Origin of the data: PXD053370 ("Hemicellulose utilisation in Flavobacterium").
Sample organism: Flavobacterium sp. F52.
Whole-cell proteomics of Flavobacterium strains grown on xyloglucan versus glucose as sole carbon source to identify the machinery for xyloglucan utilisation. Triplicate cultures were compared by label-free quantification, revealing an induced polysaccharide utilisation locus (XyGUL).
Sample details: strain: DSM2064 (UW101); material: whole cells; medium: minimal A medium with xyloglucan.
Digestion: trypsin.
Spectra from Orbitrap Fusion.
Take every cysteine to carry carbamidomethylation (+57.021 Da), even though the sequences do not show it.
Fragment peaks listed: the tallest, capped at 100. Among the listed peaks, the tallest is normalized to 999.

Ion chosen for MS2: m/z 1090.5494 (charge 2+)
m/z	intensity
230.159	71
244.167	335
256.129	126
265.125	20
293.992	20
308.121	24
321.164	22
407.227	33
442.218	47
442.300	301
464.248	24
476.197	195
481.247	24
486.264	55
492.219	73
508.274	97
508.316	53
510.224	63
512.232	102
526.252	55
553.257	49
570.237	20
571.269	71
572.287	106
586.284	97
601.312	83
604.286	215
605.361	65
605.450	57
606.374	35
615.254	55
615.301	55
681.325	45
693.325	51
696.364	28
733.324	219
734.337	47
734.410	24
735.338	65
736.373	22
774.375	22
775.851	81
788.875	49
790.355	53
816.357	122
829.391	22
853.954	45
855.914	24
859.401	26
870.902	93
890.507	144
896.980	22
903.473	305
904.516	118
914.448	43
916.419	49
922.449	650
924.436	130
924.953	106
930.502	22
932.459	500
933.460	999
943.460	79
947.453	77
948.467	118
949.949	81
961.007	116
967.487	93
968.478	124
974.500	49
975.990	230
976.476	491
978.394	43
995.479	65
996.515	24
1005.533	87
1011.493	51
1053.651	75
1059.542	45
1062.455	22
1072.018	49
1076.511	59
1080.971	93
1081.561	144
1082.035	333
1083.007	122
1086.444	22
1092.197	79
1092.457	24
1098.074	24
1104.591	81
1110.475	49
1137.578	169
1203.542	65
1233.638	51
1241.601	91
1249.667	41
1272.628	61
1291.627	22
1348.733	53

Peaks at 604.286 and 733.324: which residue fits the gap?
The gap is 129.038, which matches glutamate (E), residue mass 129.043.

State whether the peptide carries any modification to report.
No, nothing to report.

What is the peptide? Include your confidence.
STADTKETIEVDGVEYPVVK
Certainty: secure, 99%

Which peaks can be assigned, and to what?
y4 (442.300), y5 (605.361), y6 (734.410), y8 (890.507), y9 (1005.533), y10 (1104.591), y11 (1233.638), y16 2+ (903.473), y17 2+ (961.007), y18 2+ (996.515), b5 (476.197), b6 (604.286), b7 (733.324), b9 (947.453), b10 (1076.511), b6-H2O (586.284), prec-H2O 2+ (1081.561), prec-NH3 2+ (1082.035)

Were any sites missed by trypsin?
Missed sites: 1, after K6.